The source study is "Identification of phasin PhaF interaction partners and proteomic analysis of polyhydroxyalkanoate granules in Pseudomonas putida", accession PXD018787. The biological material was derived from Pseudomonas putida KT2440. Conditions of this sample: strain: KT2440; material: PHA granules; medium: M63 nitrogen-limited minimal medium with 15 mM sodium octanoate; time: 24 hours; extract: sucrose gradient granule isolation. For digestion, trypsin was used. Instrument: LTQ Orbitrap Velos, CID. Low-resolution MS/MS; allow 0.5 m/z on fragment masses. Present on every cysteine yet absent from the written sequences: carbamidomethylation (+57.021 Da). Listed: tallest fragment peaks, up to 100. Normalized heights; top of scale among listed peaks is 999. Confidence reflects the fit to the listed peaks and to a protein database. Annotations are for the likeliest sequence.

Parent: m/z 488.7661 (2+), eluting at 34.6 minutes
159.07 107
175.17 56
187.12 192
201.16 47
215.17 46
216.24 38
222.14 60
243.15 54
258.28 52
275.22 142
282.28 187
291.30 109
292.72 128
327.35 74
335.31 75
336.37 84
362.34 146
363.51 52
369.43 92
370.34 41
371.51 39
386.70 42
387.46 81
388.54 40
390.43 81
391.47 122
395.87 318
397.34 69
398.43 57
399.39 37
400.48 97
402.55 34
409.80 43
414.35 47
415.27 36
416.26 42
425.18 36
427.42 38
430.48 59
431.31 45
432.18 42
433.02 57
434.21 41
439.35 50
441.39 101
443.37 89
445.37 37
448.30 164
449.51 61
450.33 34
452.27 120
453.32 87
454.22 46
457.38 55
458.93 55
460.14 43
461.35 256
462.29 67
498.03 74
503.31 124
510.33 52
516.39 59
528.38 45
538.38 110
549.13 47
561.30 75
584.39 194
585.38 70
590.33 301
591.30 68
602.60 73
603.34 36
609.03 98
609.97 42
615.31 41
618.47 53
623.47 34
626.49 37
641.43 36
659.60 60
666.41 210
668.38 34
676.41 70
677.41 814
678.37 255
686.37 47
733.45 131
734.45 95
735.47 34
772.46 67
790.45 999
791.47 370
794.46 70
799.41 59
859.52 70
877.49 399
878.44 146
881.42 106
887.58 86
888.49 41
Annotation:
159.07 → a2
187.12 → b2
282.28 → b3-H2O
291.30 → y3
362.34 → y4
363.51 → y4 M+1
395.87 → y8++
461.35 → y5
462.29 → y5 M+1
516.39 → b5
590.33 → y6
591.30 → y6 M+1
615.31 → b6
668.38 → b7-H2O
677.41 → y7
678.37 → y7 M+1
686.37 → b7
772.46 → y8-H2O
790.45 → y8
791.47 → y8 M+1
859.52 → y9-H2O
877.49 → y9
878.44 → y9 M+1
Hits:
  VSLSEVAGSK [99%]
Modifications: none
Chemical formula: C41H73N11O16
Theoretical neutral mass: 975.5237 Da
Error: -6.2 ppm
Matched intensity: 49%
Source protein: Lipid-binding START domain protein (Pput_1659, A5W105)
Measured neutral mass: 975.518 Da
Order not shown by the fragments: G8-K10